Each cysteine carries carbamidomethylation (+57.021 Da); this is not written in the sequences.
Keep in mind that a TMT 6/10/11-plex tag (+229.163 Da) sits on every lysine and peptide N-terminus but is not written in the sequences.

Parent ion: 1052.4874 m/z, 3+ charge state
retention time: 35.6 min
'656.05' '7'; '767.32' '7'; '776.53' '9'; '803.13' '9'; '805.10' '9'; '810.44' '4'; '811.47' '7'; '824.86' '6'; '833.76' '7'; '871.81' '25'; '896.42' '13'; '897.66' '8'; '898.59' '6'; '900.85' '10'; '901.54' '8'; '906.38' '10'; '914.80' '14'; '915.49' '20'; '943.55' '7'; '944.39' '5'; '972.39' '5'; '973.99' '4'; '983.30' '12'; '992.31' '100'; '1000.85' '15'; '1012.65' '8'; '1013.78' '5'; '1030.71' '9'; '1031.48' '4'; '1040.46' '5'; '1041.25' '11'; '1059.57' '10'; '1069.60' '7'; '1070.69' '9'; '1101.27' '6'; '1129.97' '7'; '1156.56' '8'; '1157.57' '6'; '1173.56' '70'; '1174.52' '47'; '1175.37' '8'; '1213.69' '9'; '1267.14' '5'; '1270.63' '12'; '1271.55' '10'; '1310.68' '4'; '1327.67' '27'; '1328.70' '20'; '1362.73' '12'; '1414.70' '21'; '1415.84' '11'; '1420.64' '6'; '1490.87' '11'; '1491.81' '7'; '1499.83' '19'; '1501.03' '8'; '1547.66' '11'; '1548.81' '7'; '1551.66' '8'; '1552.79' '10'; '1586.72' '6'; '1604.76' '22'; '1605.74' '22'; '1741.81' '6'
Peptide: SYGSGGASYNPGSHGGYGGGSGGGSSYQGK (0.99)
Mods: only the fixed ones | Chemical formula: C128[13C]8H197N37[15N]2O48 | Precursor mass error: +0.7 ppm | Cleavages seen: 13 of 29 | Taxon: Homo sapiens | Peptide ends: one end was not made by the enzyme | Stretches of unproven order: S1-S8, P11-S13, Y17-G19, G24-S25, S26-K30
Annotated peaks: 992.31 = y(20)^2+; 1173.56 = b(10); 1174.52 = b(10) 13C; 1327.67 = y(13) or b(12); 871.81 = y(17)^2+; 1605.74 = y(16) 13C; 1604.76 = y(16); 1414.70 = b(13); 1000.85 = b(20)^2+; 914.80 = y(18)^2+ or b(17)^2+; 896.42 = b(8); 1270.63 = y(12) or b(11); 1490.87 = y(14); 1415.84 = b(13) 13C; 1547.66 = y(15); 1059.57 = b(9); 805.10 = b(15)^2+; 776.53 = b(14)^2+; 803.13 = y(16)^2+; 1213.69 = y(11); 1156.56 = y(10); 1551.66 = b(14); 1012.65 = y(8); 1491.81 = y(14) 13C; 811.47 = y(5); 1069.60 = y(9); 1548.81 = y(15) 13C; 1586.72 = y(16)-18; 1101.27 = b(23)^2+; 1157.57 = y(10) 13C; 1741.81 = y(17); 1013.78 = y(8) 13C

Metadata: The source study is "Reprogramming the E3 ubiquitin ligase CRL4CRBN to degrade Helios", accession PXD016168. Sample origin: Homo sapiens. Conditions of this sample: run type: fraction series; strain: Jurkat; material: cells; health: T-cell acute lymphoblastic leukemia cell line; time: 4 hours; tmt channels: vehicle (DMSO) x3, ALV1 1 µM, ALV2 1 µM; fraction: 24. Digestion: trypsin. Instrument: Orbitrap Fusion Lumos, CID. Fragment m/z values are accurate only to about 0.5.